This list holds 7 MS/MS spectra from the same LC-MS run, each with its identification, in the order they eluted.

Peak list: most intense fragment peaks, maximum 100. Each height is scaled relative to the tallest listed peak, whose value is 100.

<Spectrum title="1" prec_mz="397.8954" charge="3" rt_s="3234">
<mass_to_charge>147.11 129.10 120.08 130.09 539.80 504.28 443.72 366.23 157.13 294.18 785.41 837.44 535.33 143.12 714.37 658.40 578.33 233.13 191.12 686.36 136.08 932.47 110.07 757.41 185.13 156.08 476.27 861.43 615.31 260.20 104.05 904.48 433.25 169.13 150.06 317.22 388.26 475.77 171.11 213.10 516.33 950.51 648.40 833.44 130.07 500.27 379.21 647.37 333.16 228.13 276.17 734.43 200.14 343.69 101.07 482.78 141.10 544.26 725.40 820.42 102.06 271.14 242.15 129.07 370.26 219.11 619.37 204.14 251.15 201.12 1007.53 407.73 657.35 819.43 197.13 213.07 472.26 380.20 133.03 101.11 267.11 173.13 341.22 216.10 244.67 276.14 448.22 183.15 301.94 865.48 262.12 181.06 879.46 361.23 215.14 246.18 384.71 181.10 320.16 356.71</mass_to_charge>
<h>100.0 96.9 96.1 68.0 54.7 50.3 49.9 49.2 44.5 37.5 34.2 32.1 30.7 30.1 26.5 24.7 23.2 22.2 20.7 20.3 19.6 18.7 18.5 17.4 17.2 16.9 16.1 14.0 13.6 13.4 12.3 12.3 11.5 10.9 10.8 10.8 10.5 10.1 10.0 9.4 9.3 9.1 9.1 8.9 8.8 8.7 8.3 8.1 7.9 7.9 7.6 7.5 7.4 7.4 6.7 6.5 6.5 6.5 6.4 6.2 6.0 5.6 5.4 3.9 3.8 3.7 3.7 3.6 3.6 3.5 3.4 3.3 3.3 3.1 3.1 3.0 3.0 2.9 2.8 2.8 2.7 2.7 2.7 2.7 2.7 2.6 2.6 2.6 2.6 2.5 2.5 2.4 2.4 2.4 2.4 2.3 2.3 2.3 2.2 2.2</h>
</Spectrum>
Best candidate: IAGLCNRAVFK (confidence 0.99)
Assigned peaks:
ion	m/z
imm. K	101.11
imm. F	120.08
y(1)-H2O	129.10
y(1)-NH3	130.09
y(1)	147.11
a(2)	157.13
b(2)	185.13
y(3)++	197.13
b(3)	242.15
y(2)-H2O	276.17
y(2)	294.18
y(8)++	475.77
y(9)++	504.28
y(10)++	539.80
y(6)	734.43
y(7)-NH3	820.42
y(7)	837.44

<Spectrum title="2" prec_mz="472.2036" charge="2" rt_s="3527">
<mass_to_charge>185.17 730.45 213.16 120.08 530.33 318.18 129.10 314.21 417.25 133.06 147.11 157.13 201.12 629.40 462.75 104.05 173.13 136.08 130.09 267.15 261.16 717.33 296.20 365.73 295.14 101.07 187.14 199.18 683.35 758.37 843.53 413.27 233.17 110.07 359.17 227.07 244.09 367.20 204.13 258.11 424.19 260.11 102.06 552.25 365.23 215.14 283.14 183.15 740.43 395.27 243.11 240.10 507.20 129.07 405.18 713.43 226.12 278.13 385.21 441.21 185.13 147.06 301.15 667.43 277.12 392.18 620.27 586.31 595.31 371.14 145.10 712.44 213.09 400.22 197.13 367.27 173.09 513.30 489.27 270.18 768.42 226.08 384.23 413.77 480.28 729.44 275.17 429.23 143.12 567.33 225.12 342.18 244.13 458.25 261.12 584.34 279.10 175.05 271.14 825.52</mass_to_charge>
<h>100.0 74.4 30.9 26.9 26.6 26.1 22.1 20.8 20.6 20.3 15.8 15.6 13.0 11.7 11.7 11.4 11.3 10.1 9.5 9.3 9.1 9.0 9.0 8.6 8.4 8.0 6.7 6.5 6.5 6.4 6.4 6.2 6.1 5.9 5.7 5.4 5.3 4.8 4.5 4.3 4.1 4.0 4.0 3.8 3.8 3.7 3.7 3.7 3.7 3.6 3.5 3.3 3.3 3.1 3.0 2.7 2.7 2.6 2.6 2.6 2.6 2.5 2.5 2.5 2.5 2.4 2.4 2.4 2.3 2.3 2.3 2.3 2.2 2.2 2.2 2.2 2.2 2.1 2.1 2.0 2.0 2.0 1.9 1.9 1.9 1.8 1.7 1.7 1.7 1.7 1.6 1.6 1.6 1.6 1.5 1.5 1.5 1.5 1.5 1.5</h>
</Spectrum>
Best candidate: FFEQMQN (confidence 0.85)
Assigned peaks:
ion	m/z
imm. Q	101.07
imm. E	102.06
imm. M	104.05
imm. F	120.08
y(1)	133.06
y(2)-H2O	243.11
y(2)-NH3	244.09
y(2)	261.12
a(2)	267.15
b(2)	295.14
b(3)	424.19
b(4)	552.25
Probably co-isolated: VITVLVGNK, 2+, precursor 471.80. Ions: y(1) 147.11, b(2) 213.16, y(2) 261.16, b(3) 314.21, y(3) 318.18, b(4) 413.27, y(4) 417.25, y(5) 530.33, y(6) 629.40, y(7) 730.45, y(8) 843.53

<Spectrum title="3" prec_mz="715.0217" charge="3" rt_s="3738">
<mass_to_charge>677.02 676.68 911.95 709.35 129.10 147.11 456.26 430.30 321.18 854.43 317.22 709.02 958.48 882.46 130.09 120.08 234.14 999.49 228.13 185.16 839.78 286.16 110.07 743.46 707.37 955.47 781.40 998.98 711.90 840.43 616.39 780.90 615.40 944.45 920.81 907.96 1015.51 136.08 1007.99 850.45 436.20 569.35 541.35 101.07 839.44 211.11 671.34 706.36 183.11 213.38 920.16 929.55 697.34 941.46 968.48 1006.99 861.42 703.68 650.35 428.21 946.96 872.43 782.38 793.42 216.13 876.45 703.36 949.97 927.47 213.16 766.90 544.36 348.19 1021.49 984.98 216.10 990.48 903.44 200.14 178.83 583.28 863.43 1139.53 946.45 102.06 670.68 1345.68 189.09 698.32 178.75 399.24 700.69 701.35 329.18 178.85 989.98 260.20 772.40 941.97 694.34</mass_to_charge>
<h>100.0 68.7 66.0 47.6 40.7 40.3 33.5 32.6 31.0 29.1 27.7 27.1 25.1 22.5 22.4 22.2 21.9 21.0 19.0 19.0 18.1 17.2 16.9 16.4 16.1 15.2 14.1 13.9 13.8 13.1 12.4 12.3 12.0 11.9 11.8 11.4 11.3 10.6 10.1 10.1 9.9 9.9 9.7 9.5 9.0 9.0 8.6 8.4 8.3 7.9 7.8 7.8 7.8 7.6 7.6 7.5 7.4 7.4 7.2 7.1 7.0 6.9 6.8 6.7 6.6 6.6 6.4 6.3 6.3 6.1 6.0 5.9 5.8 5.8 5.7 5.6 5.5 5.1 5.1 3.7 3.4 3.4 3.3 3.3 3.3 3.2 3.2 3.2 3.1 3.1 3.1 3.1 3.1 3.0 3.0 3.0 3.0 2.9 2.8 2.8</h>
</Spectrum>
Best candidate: DGARSVTRTIQNNFFDSSK (confidence 0.90)
Assigned peaks:
ion	m/z
imm. Q	101.07
imm. F	120.08
y(1)-H2O	129.10
y(1)-NH3	130.09
y(1)	147.11
a(3)	216.10
y(2)-H2O	216.13
y(2)	234.14
y(3)	321.18
y(4)	436.20
y(5)	583.28
b(12)++	650.35
y(18)+++	676.68
y(18)+++ isotope	677.02
b(13)++	707.37
p-H2O+++	709.02
p-NH3+++	709.35
b(14)-NH3++	772.40
b(14)++	780.90
b(14)++ isotope	781.40
b(15)++	854.43
y(15)-H2O++	863.43
y(15)++	872.43
b(16)-NH3++	903.44
b(16)++	911.95
b(9)-NH3	927.47
y(16)-NH3++	941.97
b(17)-H2O++	946.45
b(17)-NH3++	946.96
b(17)++	955.47
b(18)-H2O++	989.98
b(18)-NH3++	990.48
b(18)++	998.98
b(18)++ isotope	999.49

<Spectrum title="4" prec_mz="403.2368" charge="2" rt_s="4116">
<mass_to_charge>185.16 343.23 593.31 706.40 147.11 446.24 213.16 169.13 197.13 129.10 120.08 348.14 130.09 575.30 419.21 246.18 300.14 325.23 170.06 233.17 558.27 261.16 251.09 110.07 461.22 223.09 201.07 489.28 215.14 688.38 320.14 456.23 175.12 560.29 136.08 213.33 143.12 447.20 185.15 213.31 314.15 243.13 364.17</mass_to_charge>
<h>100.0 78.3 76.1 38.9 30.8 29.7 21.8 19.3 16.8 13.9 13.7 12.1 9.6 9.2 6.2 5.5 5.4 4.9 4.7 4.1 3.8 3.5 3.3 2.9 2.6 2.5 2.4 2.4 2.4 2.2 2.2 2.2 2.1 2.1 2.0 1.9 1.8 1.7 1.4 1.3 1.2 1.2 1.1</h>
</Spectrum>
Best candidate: VLFCPVK (confidence 0.99)
Assigned peaks:
ion	m/z
imm. F	120.08
y(1)-H2O	129.10
y(1)-NH3	130.09
y(1)	147.11
internal PV-CO	169.13
a(2)	185.16
internal PV	197.13
internal CP	201.07
b(2)	213.16
internal FC-CO	223.09
internal LF-CO	233.17
y(2)	246.18
internal FC	251.09
internal LF	261.16
internal CPV	300.14
y(3)-H2O	325.23
y(3)	343.23
internal FCP	348.14
internal LFC	364.17
y(4)	446.24
internal LFCP	461.22
b(5)	560.29
y(5)	593.31
y(6)	706.40

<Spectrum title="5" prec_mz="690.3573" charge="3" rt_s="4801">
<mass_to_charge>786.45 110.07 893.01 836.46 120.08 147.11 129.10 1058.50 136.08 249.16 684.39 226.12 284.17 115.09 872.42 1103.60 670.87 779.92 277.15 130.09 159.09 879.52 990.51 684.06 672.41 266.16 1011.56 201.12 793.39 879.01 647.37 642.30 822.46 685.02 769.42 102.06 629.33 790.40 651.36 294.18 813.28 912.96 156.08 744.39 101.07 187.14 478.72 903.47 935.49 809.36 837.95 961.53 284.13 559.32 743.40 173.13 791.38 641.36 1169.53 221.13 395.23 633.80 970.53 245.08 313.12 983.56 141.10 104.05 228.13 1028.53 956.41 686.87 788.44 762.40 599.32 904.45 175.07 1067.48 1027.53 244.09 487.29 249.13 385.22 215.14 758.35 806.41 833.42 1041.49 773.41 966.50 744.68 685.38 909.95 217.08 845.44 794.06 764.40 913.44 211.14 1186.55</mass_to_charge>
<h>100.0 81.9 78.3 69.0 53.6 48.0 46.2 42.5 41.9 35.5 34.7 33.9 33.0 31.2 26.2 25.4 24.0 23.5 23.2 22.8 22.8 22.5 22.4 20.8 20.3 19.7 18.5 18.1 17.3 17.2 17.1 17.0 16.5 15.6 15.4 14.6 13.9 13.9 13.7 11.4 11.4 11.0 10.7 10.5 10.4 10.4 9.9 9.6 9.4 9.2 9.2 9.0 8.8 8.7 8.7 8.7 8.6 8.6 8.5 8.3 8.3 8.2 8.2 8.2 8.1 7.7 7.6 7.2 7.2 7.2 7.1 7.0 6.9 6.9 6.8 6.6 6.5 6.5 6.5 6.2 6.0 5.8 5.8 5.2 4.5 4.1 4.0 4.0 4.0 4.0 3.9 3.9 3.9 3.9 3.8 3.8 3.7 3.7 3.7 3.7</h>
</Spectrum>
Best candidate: TIRSTLNPQWNESFTFK (confidence 0.99)
Assigned peaks:
ion	m/z
imm. Q	101.07
imm. E	102.06
imm. F	120.08
y(1)-H2O	129.10
y(1)-NH3	130.09
y(1)	147.11
imm. W	159.09
a(2)	187.14
b(2)	215.14
b(4)-NH3++	221.13
y(2)-NH3	277.15
y(2)	294.18
b(7)-NH3++	385.22
y(3)	395.23
b(5)	559.32
b(10)++	599.32
y(5)	629.33
y(10)-NH3++	633.80
y(10)++	642.30
b(6)	672.41
b(7)-NH3	769.42
b(7)	786.45
y(7)	872.42
a(9)	983.56
b(9)	1011.56
y(8)	1058.50
y(9)-NH3	1169.53
y(9)	1186.55

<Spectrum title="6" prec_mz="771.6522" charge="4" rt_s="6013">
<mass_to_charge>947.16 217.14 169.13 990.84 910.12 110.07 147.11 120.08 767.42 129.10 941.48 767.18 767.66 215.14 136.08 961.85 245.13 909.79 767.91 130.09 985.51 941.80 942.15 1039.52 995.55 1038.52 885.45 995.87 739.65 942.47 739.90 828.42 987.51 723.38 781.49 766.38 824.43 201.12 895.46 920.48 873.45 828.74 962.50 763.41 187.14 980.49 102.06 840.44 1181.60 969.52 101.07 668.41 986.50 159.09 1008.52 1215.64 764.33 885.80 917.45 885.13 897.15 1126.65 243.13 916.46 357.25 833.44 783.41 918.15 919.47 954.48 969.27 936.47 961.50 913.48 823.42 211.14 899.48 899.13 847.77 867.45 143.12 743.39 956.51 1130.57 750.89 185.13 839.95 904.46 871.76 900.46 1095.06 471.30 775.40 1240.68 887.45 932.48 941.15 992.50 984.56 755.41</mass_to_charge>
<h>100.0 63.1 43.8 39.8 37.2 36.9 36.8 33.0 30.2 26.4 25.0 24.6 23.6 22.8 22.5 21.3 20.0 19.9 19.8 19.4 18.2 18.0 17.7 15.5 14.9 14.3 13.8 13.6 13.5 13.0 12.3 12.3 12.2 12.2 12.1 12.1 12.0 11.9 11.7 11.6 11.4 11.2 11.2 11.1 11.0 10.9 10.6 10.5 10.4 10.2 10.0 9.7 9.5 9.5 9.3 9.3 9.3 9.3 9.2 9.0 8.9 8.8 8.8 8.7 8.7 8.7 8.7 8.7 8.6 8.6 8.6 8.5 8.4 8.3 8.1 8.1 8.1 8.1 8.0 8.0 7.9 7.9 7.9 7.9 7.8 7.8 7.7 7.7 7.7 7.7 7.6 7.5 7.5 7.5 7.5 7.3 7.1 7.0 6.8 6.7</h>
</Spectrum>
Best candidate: IMSVIREWGSGSDTLRCLALATHDNPLK (confidence 0.90)
Assigned peaks:
ion	m/z
imm. E	102.06
imm. H	110.07
y(1)-H2O	129.10
y(1)-NH3	130.09
y(1)	147.11
imm. W	159.09
a(2)	217.14
b(2)	245.13
y(3)	357.25
y(4)	471.30
y(6)	723.38
y(7)	824.43
b(23)+++	833.44
b(24)+++	871.76
y(24)+++	885.13
y(8)	895.46
b(25)+++	909.79
b(25)+++ isotope	910.12
y(25)+++	918.15
b(26)+++	942.15
y(26)+++	947.16
y(18)-NH3++	954.48
y(27)+++	990.84
b(19)++	1038.52
b(20)++	1095.06
b(21)++	1130.57

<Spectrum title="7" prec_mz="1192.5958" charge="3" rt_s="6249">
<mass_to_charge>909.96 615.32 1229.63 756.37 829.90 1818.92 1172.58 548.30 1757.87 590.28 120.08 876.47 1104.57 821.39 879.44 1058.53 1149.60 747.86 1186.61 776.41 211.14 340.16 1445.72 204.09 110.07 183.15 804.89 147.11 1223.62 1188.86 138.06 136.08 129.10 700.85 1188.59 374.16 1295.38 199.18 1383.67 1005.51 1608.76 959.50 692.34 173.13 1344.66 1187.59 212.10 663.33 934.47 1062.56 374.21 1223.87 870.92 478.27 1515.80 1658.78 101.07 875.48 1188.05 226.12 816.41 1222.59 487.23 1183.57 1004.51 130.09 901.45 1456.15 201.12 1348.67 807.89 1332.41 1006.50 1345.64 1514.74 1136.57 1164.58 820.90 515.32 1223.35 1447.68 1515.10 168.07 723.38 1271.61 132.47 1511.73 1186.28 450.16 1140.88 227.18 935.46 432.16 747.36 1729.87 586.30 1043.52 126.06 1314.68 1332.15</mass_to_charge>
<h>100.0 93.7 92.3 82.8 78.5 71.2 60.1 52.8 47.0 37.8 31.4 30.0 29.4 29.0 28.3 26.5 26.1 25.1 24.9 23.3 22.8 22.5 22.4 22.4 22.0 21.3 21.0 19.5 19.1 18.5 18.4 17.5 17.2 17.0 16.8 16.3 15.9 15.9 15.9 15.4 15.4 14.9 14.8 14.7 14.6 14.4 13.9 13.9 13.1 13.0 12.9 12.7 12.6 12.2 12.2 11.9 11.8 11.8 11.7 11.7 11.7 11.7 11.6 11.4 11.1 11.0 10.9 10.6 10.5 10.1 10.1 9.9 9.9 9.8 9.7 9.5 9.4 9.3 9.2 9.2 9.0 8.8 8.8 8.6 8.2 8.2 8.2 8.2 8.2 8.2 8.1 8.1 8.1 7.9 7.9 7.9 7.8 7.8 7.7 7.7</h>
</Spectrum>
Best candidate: SSSGMPIRIENPNQFVPLYTDPQEVLDMRNK (confidence 0.99)
Assigned peaks:
ion	m/z
imm. Q	101.07
imm. F	120.08
y(1)-H2O	129.10
y(1)-NH3	130.09
imm. Y	136.08
y(1)	147.11
internal PI-CO	183.15
internal PI	211.14
internal NP	212.10
internal PQ	226.12
internal PNQ	340.16
b(5)-H2O	432.16
b(5)	450.16
internal PNQF	487.23
y(4)	548.30
internal PNQFV	586.30
internal PLYTD	590.28
y(10)++	615.32
y(5)	663.33
b(13)++	692.34
b(14)-H2O++	747.36
b(14)-NH3++	747.86
b(14)++	756.37
y(6)	776.41
y(13)++	804.89
b(8)	816.41
b(15)-H2O++	820.90
b(15)-NH3++	821.39
b(15)++	829.90
b(16)-NH3++	870.92
y(7)	875.48
b(16)++	879.44
y(15)-NH3++	901.45
y(15)++	909.96
y(16)++	959.50
y(8)	1004.51
b(10)	1058.53
b(11)	1172.58
b(22)++	1222.59
y(10)	1229.63
y(11)	1344.66
b(13)	1383.67
y(12)	1445.72
b(14)	1511.73
b(27)++	1514.74
y(13)	1608.76
b(15)	1658.78
a(16)	1729.87
b(16)	1757.87
y(15)	1818.92

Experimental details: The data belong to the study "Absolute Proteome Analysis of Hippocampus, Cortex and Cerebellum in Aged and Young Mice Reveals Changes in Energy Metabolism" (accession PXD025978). This one is from Mus musculus. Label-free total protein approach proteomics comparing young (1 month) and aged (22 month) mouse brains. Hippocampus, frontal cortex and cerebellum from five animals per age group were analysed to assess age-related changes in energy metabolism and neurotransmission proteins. The sample: strain: C57BL/10J; extract: SDS lysate, MED FASP LysC and trypsin digest. The protease used was trypsin. The instrument in this experiment was Q Exactive HF; ions were fragmented by HCD.